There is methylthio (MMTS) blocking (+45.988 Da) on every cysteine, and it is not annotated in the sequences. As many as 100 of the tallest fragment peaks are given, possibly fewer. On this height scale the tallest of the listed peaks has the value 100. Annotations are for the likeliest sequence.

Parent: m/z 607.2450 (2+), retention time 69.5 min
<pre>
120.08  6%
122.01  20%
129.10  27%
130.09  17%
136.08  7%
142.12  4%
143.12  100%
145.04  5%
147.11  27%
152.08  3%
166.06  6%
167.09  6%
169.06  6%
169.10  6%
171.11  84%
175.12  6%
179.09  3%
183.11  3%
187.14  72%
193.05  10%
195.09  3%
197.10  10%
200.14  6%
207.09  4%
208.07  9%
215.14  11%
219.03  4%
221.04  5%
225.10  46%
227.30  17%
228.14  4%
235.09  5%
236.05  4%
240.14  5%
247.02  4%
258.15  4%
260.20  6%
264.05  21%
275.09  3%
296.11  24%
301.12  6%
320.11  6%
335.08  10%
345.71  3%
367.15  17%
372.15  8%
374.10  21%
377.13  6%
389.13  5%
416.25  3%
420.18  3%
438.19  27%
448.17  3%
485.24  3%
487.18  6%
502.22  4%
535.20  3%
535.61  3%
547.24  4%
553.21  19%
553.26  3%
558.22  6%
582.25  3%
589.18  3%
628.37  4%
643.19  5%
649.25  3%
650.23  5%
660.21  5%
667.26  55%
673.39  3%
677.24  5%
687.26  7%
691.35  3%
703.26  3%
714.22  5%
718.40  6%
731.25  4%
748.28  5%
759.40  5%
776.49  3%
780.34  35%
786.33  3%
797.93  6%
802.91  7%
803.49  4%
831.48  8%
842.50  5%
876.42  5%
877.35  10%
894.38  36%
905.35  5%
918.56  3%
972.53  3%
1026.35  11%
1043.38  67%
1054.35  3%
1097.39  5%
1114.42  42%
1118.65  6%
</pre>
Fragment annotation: 147.11 = y1 +K | 296.11 = y2 +C | 367.15 = y3 +A | 438.19 = y4 +A | 553.21 = y5 +D | 667.26 = y6 +N | 780.34 = y7 +L | 894.38 = y8 +N | 1043.38 = y9 +C | 1114.42 = y10 +A | 171.11 = b2 +VA | 320.11 = b3 +C | 547.24 = b5 +NL | 129.10 = y1-18 | 130.09 = y1-17 | 420.18 = y4-18 | 535.20 = y5-18 | 649.25 = y6-18 | 650.23 = y6-17 | 877.35 = y8-17 | 1026.35 = y9-17 | 1097.39 = y10-17 | 143.12 = a2 | 193.05 = internal AC-28 | 200.14 = internal NL-28 | 221.04 = internal AC | 228.14 = internal NL | 236.05 = internal CN-28 | 264.05 = internal CN | 301.12 = internal NDA | 335.08 = internal ACN | 372.15 = internal NDAA | 377.13 = internal CNL | 448.17 = internal ACNL
Likeliest peptide: VACNLNDAACK [firm, 99%]
Modified residues: only the fixed ones | Calculated monoisotopic mass: 1212.4760 Da | Share of listed intensity explained: 60% | Backbone bonds with an ion: 10 of 10 | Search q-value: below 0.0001 | Measured neutral mass: 1212.475 Da | Order not fixed by the main ion series: none

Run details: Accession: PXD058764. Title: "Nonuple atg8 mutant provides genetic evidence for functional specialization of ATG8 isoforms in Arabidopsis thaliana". The sample was sourced from Arabidopsis thaliana. The sample: strain: Col-0; material: seedlings, 7-day-old; extract: streptavidin pull-down of biotinylated proteins, on-bead trypsin digest. The peptides come from proteins digested with trypsin. Fragment spectra were generated by HCD and measured on Orbitrap Exploris 480.